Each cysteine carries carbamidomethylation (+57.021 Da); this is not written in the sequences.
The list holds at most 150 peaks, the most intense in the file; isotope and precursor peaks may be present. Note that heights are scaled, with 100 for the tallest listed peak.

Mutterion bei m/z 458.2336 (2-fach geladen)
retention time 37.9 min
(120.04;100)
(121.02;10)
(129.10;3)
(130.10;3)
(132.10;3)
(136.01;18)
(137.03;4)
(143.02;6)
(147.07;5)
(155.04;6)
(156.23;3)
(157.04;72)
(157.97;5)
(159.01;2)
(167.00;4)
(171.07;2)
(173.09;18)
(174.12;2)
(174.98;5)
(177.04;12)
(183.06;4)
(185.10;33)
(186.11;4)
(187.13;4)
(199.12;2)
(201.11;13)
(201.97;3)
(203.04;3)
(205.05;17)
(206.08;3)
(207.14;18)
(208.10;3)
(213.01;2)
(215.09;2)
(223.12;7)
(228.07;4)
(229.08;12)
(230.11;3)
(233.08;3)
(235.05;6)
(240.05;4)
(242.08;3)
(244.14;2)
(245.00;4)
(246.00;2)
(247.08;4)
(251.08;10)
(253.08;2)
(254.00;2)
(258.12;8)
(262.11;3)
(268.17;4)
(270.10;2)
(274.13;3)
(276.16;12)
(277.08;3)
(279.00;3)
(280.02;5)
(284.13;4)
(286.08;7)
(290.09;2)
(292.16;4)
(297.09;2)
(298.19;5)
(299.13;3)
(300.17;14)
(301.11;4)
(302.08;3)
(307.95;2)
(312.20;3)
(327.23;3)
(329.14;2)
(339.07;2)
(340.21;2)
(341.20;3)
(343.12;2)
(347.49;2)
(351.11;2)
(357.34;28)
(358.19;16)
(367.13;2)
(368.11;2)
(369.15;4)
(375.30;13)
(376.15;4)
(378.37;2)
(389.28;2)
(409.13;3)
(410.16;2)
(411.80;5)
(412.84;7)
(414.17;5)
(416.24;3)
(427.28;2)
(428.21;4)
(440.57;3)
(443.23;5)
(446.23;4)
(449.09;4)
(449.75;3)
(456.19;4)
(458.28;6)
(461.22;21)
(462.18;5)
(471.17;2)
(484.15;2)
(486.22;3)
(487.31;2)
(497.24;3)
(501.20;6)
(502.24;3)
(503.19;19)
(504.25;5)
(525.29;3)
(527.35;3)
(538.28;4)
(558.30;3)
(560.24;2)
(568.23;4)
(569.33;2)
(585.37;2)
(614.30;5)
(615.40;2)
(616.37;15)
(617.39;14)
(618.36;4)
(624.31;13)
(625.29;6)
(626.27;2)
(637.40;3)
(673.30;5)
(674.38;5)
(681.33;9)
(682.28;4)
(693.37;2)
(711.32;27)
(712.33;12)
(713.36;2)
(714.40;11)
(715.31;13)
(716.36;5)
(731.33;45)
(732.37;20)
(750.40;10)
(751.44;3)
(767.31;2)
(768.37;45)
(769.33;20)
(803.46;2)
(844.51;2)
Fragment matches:
* 185.10 = y1 +R(+10.01)
* 298.19 = y2 +L
* 461.22 = y3 +Y
* 624.31 = y4 +Y
* 711.32 = y5 +S
* 768.37 = y6 +G
* 205.05 = b2 +FG
* 292.16 = b3 +S
* 731.33 = b6 +YYL
* 693.37 = y5-H2O
* 750.40 = y6-H2O
* 274.13 = b3-H2O
* 177.04 = a2
* 136.01 = imm(Y)
* 462.18 = y3 isotope
* 625.29 = y4 isotope
* 712.33 = y5 isotope
* 732.37 = b6 isotope
* 769.33 = y6 isotope
Top candidate: FGSYYLR(+10.01), high
Modified residues: a heavy SILAC label on R7; Theoretical neutral mass: 914.4526 Da; Error: +0.1 ppm; Matched intensity: 29%; Cleavages seen: 6 of 6; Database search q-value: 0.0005; Neutral mass: 914.453 Da; Order not fixed by the main ion series: none

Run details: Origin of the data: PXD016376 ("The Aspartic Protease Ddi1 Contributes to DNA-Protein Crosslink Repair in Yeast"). Sample from Saccharomyces cerevisiae. Recorded for this sample: material: chromatin fraction. Proteolytic enzyme: trypsin. Fragment spectra were generated by HCD and measured on Orbitrap Fusion. Fragment m/z values are accurate only to about 0.5.